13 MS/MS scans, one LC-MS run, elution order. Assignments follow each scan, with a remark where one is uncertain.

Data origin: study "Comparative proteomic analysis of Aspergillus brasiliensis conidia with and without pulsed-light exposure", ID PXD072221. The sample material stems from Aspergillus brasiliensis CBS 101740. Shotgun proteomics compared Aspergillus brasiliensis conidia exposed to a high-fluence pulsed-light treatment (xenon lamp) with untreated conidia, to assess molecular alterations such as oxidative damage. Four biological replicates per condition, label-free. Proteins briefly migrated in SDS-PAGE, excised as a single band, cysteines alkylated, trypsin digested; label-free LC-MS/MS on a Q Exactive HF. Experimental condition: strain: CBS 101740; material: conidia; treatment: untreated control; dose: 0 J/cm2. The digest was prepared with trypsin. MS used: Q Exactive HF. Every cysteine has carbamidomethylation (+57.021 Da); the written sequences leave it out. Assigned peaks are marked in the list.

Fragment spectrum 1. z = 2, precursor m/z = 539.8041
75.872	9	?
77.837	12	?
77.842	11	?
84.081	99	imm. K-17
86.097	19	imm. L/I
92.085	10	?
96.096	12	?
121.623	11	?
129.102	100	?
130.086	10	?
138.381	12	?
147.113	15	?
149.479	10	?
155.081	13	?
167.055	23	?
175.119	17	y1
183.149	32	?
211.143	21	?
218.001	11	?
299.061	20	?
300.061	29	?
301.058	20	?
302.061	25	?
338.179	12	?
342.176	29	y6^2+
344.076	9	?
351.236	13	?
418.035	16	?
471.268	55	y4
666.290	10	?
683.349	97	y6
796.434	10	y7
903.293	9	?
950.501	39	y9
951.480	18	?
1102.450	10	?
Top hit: KGPLPDAPQR
Conf.: near certain
Share of listed intensity explained: 42%

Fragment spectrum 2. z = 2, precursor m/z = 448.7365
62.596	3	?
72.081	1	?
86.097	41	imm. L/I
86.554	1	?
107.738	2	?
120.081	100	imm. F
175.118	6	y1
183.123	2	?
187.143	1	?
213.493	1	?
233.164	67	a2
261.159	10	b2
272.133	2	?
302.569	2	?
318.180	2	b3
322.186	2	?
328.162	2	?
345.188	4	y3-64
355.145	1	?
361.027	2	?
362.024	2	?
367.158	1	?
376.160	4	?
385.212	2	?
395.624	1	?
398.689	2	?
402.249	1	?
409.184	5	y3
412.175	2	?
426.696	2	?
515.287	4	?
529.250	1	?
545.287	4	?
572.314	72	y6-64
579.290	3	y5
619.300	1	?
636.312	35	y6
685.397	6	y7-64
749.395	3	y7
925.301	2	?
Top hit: FLGGISM[Oxidation]R
Conf.: near certain
Share of listed intensity explained: 87%

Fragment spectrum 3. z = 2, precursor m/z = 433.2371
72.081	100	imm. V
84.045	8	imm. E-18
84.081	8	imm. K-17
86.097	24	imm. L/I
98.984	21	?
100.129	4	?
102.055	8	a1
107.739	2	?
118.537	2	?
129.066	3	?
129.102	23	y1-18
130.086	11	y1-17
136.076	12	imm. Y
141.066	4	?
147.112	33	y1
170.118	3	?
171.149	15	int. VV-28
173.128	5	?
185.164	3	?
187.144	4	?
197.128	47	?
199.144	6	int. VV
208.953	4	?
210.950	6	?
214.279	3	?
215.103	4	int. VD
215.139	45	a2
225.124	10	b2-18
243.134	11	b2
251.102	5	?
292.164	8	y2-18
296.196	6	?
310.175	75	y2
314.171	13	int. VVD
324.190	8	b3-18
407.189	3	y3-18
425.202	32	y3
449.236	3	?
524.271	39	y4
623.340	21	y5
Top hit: ELVVDYK
Conf.: near certain
Share of listed intensity explained: 81%

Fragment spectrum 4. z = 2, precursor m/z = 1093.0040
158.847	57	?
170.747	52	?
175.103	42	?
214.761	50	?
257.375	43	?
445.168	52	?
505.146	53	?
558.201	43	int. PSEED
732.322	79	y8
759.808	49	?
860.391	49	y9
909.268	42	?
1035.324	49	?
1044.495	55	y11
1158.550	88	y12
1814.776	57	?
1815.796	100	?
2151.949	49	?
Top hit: ELQPSEEDVNAIQGAGADEGR
Conf.: toss-up

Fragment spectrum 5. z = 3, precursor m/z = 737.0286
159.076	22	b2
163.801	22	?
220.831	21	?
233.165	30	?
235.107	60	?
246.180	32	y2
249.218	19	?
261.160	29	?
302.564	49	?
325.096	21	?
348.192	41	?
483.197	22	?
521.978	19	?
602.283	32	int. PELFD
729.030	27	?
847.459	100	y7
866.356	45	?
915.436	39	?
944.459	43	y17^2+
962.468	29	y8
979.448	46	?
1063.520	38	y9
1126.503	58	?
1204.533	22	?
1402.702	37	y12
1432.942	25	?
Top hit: SAYGEGNKPELTDPELFDVK
Conf.: very likely
Share of listed intensity explained: 36%

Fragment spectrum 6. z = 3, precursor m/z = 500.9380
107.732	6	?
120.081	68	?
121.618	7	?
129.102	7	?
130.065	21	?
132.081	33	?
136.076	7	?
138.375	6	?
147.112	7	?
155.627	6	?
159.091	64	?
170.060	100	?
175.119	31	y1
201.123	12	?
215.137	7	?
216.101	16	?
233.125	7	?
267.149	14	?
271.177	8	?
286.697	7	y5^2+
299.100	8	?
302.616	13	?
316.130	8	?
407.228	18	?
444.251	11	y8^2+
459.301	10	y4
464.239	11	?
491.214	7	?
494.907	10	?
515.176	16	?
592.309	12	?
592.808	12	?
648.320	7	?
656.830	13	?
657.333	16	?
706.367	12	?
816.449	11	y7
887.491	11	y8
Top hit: SGLQDIADELGVKR
Conf.: very likely
Share of listed intensity explained: 13%

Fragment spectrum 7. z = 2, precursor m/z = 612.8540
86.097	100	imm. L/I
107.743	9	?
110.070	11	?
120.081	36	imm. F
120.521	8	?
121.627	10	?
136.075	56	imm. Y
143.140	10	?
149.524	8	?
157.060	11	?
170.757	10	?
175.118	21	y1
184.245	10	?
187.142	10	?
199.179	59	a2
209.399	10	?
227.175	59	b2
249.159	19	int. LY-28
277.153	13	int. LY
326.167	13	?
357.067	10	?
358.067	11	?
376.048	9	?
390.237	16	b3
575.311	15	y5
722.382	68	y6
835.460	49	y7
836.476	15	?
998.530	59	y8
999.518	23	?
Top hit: LLYLFTLGER
Conf.: near certain
Share of listed intensity explained: 75%

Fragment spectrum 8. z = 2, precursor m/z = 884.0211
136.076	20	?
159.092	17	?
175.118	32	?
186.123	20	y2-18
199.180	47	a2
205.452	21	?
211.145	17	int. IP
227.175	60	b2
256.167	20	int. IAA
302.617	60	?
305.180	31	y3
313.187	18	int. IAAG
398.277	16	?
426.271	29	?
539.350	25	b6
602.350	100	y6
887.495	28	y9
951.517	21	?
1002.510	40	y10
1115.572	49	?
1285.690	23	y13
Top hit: LLIAAGLLDGDIPTVTGK
Conf.: very likely
Share of listed intensity explained: 62%

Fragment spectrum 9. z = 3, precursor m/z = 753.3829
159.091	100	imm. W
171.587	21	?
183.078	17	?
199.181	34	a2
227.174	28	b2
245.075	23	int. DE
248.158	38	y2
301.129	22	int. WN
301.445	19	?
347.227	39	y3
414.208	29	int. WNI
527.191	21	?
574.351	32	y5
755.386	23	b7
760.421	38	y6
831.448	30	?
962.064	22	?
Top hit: ILIDNEGLEWDEAWNIVTK
Conf.: very likely
Share of listed intensity explained: 76%

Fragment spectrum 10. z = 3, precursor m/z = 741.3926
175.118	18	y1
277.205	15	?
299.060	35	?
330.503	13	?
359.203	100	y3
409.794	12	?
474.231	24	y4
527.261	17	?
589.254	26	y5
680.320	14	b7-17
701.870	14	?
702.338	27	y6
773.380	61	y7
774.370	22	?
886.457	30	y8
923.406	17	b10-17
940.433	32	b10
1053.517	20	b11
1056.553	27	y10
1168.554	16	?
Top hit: QPGATLEAGDILGILALDDPSR
Conf.: very likely
Share of listed intensity explained: 73%

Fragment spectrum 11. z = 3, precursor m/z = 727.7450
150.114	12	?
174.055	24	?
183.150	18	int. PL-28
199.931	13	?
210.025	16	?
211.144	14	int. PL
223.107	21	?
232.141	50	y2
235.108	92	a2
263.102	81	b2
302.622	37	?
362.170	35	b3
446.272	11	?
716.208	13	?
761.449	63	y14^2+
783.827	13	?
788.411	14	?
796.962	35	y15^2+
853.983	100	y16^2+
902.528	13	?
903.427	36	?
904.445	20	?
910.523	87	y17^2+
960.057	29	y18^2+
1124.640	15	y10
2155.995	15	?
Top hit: DFVLNAGALRPLLNLINDGR
Conf.: very likely
Share of listed intensity explained: 71%

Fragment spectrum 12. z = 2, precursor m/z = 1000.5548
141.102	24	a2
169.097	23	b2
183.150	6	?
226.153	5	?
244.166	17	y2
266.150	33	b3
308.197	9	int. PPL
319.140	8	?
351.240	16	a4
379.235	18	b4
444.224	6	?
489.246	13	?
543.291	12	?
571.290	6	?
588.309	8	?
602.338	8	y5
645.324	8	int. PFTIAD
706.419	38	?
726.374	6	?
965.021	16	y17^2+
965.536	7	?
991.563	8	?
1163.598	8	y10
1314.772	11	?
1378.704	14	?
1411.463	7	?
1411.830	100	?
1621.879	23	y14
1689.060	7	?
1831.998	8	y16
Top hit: APPLPFTIADVYLMNIPK
Conf.: very likely
Share of listed intensity explained: 44%

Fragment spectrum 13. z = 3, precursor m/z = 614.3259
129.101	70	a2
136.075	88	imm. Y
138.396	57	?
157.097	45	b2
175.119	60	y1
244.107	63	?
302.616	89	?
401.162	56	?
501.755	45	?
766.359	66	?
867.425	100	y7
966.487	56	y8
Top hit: GVYLDTLLVTFVDETR
Conf.: very likely
Share of listed intensity explained: 53%